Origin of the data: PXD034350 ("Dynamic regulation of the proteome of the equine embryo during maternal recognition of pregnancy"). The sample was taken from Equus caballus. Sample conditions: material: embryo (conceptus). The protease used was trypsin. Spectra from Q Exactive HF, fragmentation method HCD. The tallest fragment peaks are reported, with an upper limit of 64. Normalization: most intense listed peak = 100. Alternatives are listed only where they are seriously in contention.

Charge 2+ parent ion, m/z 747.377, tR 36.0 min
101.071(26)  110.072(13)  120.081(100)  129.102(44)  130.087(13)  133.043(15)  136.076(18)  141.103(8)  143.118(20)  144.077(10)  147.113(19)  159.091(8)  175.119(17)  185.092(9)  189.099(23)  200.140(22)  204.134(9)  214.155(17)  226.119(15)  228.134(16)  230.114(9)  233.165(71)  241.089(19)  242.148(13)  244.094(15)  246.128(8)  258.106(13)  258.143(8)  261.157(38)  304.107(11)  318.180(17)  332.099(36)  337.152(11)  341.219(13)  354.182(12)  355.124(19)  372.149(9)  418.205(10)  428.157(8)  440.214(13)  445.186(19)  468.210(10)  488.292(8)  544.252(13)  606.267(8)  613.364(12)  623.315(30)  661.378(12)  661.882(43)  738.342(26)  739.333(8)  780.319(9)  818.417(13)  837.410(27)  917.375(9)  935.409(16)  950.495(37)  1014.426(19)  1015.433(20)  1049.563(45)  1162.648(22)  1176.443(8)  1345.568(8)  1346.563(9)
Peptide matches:
1) (cam)-NC(cam)IVLVDSTPYR (strong, 90%)
Modified residues: carbamidomethylation on the N-terminus and carbamidomethylation on C2; Calculated monoisotopic mass: 1492.7344 Da; Bond coverage: 7 of 11; Protein's organism: Equus caballus; Precursor neutral mass: 1492.739 Da; Order not fixed by the main ion series: N1-C2, S8-Y11
Explained peaks:
101.071(26) [?]  110.072(13) [?]  120.081(100) [?]  129.102(44) [?]  130.087(13) [?]  133.043(15) [C(cam) immonium]  136.076(18) [Y immonium]  141.103(8) [?]  143.118(20) [?]  144.077(10) [a1]  147.113(19) [?]  159.091(8) [?]  175.119(17) [y1]  185.092(9) [?]  189.099(23) [?]  200.140(22) [?]  204.134(9) [?]  214.155(17) [?]  226.119(15) [?]  228.134(16) [?]  230.114(9) [?]  233.165(71) [?]  241.089(19) [?]  242.148(13) [?]  244.094(15) [?]  246.128(8) [?]  258.106(13) [?]  258.143(8) [?]  261.157(38) [?]  304.107(11) [a2]  318.180(17) [?]  332.099(36) [b2]  337.152(11) [?]  341.219(13) [?]  354.182(12) [?]  355.124(19) [?]  372.149(9) [?]  418.205(10) [y3-NH3]  428.157(8) [b3-NH3]  440.214(13) [?]  445.186(19) [b3]  468.210(10) [?]  488.292(8) [?]  544.252(13) [b4]  606.267(8) [?]  613.364(12) [?]  623.315(30) [y5]  661.378(12) [?]  661.882(43) [?]  738.342(26) [y6]  739.333(8) [?]  780.319(9) [?]  818.417(13) [?]  837.410(27) [y7]  917.375(9) [?]  935.409(16) [?]  950.495(37) [y8]  1014.426(19) [?]  1015.433(20) [?]  1049.563(45) [y9]  1162.648(22) [y10]  1176.443(8) [?]  1345.568(8) [?]  1346.563(9) [?]